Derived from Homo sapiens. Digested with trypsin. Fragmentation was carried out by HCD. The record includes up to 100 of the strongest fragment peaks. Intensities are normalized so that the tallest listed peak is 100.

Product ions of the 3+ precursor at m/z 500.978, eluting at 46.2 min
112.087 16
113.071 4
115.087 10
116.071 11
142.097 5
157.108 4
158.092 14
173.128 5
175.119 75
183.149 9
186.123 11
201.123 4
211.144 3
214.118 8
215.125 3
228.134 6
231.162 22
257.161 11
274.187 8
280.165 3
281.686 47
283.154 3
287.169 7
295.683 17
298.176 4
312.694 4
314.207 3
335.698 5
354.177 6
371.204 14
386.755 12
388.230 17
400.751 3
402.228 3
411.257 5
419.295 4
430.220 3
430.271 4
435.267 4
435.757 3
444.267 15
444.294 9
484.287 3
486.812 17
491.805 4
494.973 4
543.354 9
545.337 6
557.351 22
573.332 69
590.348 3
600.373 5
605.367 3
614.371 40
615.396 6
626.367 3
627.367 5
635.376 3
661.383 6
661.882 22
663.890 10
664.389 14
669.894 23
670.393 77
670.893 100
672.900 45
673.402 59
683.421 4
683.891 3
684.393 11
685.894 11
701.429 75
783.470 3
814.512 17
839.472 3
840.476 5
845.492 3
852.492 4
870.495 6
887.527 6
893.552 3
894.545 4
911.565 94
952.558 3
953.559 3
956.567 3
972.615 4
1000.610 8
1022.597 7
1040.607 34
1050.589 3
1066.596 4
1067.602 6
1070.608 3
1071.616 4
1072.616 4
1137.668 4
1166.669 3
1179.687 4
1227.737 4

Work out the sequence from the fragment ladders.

Precursor: m/z 500.978; charge: 3+; neutral mass: 1499.912 Da.

We read the y series from the C-terminus, starting from water plus a proton (19.018):
y1 175.119: +156.101 = R
y2 274.187: +99.068 = V
y3 388.230: +114.043 = N
y ion 701.429: +313.199 = residues left unassigned
y ion 814.512: +113.083 = L/I
y ion 911.565: +97.053 = P
y ion 1040.607: +129.042 = E
Remaining mass between the last y ion and MH+: 460.31 = R with the terminal +304.21

b series (read from the N-terminus; start 1.007, a proton):
b ion 887.527: +886.520 = residues left unassigned
b ion 1000.610: +113.083 = L/I
b ion 1227.737: +227.127 = a gap that may be A + R, or L/I + N, or Q + V (this step gives no order)
Delta (MH+ - H2O - last b): 255.17 = a gap that may be R + V (this step gives no order)

Joining the ladders at b 887.527 and y 701.429: 87.03 = S
Joining the ladders at b 1000.610 and y 388.230: 113.09 = L/I

Record: peptide (+304.21)-REPLSLINVR, matched; mass 1499.911 Da, calculated. Note that the steps do not separate L from I.

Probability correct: 0.99
Marked peaks:
112.09: Imm-R-NH3
157.11: y1-H2O
158.09: y1-NH3
173.13: int LS-CO
175.12: y1
183.15: int PL-CO
186.12: int NV-CO
201.12: int LS
211.14: int PL
214.12: int NV
228.13: int IN
231.16: b1²⁺
257.16: y2-NH3
274.19: y2
280.17: int PLS-H2O
287.17: b2-NH3²⁺
295.68: b2²⁺
298.18: int PLS
314.21: int LSL
335.70: b3-NH3²⁺
371.20: y3-NH3
388.23: y3
400.75: b4²⁺
411.26: int PLSL
435.27: b5-H2O²⁺
435.76: b5-NH3²⁺
444.27: b5²⁺
484.29: y4-NH3
491.81: b6-H2O²⁺
494.97: precursor-H2O³⁺
557.35: b7²⁺
573.33: b2-NH3
605.37: b8-H2O²⁺
614.37: b8²⁺
683.42: y6-H2O
701.43: y6
783.47: b4-NH3
814.51: y7
870.50: b5-NH3
887.53: b5
893.55: y8-H2O
894.55: y8-NH3
911.57: y8
972.62: a6
1000.61: b6
1022.60: y9-H2O
1040.61: y9
1227.74: b8